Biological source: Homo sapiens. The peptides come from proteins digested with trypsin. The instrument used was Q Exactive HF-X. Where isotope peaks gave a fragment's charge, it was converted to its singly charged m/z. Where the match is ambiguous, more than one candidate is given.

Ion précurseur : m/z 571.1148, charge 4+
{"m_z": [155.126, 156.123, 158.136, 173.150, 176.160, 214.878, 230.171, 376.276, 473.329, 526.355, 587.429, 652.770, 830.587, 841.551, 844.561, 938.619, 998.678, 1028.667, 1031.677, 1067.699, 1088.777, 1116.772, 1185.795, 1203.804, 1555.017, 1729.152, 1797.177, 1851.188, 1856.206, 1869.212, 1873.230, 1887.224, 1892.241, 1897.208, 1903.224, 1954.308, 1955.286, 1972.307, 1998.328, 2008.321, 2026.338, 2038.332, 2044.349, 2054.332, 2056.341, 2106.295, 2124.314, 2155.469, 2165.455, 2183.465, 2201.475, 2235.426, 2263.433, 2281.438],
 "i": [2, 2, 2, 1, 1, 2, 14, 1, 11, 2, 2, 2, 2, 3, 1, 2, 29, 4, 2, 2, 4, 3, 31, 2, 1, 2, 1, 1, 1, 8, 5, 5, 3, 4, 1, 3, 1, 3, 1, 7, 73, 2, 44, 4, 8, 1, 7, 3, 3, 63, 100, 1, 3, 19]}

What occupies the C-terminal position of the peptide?
The residue is lysine (K).

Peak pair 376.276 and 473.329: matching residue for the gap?
The separation is 97.053, consistent with proline (P) at residue mass 97.053.

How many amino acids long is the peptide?
Residue count: 10.

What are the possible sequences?
[+229.1629]-K[+229.1629]ATK[+229.1629]S[+79.9663]PAK[+229.1629]PK[+229.1629]
Estimated probability: 99%

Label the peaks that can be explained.
230.171 (tag ion), 376.276 (y1), 473.329 (y2), 587.429 (b1), 830.587 (y3), 998.678 (y5), 1067.699 (y6-98), 1088.777 (a4), 1116.772 (b4), 1185.795 (b5-98), 2281.438 (precursor)

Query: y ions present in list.
y1, y2, y3 and y5.

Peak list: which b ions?
b1 and b4.

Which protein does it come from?
Histone H1.5 (H1-5, P16401), residues 185 to 194.

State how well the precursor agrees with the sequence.
Error -0.3 ppm vs. calculated m/z 571.1150.